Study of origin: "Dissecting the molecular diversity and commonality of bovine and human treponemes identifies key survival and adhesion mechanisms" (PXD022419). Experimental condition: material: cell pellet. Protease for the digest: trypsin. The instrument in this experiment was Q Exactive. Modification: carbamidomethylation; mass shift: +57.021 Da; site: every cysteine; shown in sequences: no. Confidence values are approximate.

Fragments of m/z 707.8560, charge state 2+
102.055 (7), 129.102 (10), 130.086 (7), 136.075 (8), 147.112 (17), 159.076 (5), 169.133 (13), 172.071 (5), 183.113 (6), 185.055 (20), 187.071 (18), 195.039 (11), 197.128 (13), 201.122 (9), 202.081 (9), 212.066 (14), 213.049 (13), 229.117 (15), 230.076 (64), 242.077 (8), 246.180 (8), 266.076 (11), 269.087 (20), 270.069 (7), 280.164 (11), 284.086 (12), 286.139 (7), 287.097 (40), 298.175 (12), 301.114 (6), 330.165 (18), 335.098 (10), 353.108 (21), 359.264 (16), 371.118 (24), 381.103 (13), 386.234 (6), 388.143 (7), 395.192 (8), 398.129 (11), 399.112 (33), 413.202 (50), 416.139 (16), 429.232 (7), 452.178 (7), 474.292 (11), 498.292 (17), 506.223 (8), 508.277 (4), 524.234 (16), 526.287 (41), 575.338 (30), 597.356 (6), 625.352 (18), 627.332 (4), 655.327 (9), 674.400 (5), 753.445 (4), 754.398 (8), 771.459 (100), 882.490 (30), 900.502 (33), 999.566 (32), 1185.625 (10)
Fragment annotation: [(147.112, "y1"), (246.180, "y2"), (359.264, "y3"), (474.292, "y4"), (575.338, "y5"), (674.400, "y6"), (771.459, "y7"), (386.234, "y7^2+"), (900.502, "y8"), (999.566, "y9"), (1185.625, "y11"), (230.076, "b2"), (287.097, "b3"), (416.139, "b4"), (129.102, "y1-H2O"), (130.086, "y1-NH3"), (753.445, "y7-H2O"), (882.490, "y8-H2O"), (212.066, "b2-H2O"), (213.049, "b2-NH3"), (269.087, "b3-H2O"), (270.069, "b3-NH3"), (398.129, "b4-H2O"), (399.112, "b4-NH3"), (202.081, "a2"), (388.143, "a4"), (159.076, "internal-GE-CO"), (169.133, "internal-PV-CO"), (172.071, "internal-NG"), (183.113, "internal-VT-H2O"), (187.071, "internal-GE"), (197.128, "internal-PV"), (201.122, "internal-VT"), (229.117, "internal-EV"), (280.164, "internal-PVT-H2O"), (286.139, "internal-GEV"), (298.175, "internal-PVT"), (301.114, "internal-NGE"), (330.165, "internal-TDL"), (413.202, "internal-PVTD"), (429.232, "internal-VTDL"), (526.287, "internal-PVTDL"), (625.352, "internal-PVTDLV"), (102.055, "E immonium")]
What it could be:
1. DNGEVEPVTDLVK | 0.99
Formula: C60H99N15O24
Calculated mass: 1413.6987 Da
Mass error: -0.9 ppm
Backbone bonds with an ion: 11 of 12
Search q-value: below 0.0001
Measured neutral mass: 1413.697 Da